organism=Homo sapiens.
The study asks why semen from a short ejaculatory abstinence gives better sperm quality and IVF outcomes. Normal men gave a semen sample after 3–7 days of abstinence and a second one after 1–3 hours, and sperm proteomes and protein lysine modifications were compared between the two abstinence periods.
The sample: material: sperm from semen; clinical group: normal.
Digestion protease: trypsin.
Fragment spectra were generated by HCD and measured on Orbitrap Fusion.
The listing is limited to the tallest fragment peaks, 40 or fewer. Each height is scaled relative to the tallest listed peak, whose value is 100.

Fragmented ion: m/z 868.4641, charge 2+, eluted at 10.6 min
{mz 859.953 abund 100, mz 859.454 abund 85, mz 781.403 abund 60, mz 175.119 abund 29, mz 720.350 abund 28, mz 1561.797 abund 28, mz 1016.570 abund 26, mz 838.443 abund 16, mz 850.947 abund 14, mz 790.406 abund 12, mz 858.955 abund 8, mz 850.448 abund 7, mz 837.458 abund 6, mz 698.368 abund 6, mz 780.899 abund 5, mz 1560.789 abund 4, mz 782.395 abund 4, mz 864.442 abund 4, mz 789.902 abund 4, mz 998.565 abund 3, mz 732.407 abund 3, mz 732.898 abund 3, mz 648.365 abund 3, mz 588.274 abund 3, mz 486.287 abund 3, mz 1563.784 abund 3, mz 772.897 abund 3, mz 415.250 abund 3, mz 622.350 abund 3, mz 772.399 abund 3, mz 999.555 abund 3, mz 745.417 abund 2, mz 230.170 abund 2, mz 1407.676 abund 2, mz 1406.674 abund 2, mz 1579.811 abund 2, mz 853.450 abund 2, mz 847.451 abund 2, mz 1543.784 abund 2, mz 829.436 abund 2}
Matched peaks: none made
Candidate sequences: not identified
Precursor neutral mass: 1734.914 Da